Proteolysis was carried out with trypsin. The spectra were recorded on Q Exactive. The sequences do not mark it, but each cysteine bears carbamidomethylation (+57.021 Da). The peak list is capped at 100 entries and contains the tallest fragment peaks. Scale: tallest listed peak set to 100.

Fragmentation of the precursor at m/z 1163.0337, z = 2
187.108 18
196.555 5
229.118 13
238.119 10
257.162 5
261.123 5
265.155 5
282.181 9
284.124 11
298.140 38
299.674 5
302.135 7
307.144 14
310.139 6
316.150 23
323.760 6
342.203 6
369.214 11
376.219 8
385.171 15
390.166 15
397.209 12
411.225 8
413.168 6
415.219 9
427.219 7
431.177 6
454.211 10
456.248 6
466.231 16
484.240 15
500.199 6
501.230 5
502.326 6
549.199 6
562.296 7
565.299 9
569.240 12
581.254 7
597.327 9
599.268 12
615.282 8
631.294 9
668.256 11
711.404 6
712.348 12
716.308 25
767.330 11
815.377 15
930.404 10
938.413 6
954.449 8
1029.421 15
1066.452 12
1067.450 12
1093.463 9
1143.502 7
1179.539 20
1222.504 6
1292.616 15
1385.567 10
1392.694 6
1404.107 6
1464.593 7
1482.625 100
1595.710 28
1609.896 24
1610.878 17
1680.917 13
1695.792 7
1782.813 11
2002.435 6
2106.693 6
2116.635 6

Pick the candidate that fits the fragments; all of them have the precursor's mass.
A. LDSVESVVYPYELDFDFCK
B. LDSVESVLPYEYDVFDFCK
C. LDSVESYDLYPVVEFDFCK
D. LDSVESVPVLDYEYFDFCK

Candidate B. For the b and y ions, the match counts are 9 for A, 15 for B, 8 for C and 9 for D.

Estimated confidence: very high
Peaks accounted for:
int(SV): 187.108
b2: 229.118
int(PY): 261.123
int(DSV-18): 284.124
b3-18: 298.140
int(DSV): 302.135
y2: 307.144
b3: 316.150
int(PYE): 390.166
b4-18: 397.209
b4: 415.219
int(DSVE): 431.177
y3: 454.211
y4: 569.240
b6: 631.294
int(PYEYD): 668.256
b7-18: 712.348
y5: 716.308
int(PYEYDV): 767.330
y6: 815.377
y7: 930.404
y8: 1093.463
y9: 1222.504
y10: 1385.567
y11: 1482.625
y12: 1595.710